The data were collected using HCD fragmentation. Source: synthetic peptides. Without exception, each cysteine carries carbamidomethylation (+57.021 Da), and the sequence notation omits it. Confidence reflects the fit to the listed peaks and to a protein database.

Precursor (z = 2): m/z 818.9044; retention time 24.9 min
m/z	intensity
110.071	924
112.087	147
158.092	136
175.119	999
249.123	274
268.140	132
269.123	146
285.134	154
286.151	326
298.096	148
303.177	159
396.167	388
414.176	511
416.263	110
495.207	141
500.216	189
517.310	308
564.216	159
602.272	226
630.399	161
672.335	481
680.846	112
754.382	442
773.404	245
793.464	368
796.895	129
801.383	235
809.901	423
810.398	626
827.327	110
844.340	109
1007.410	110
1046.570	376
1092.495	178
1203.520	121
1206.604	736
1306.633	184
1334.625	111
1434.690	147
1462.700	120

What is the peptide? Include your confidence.
#1 EFHCNRYITIQR, probability 99%

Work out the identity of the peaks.
ion	m/z
y1	175.119
immonium H	110.071
y9-NH3	1206.604
precursor-NH3^2	810.398
b3	414.176
y10-NH3^2	672.335
y11^2	754.382
precursor-H2O^2	809.901
b3-H2O	396.167
y8-NH3	1046.570
y6	793.464
y2-NH3	286.151
y4	517.310
a2	249.123
b9-H2O^2	602.272
a10	1306.633
y5	630.399
y2	303.177
int. FH	285.134
int. HC	298.096
immonium R-NH3	112.087
a11	1434.690
b7-H2O^2	495.207
y1-NH3	158.092
b9-H2O	1203.520
b11	1462.700
y10^2	680.846
b10	1334.625
y3	416.263
b6-NH3	827.327
b7	1007.410
b6	844.340

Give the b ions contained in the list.
b3, b6, b7, b10 and b11.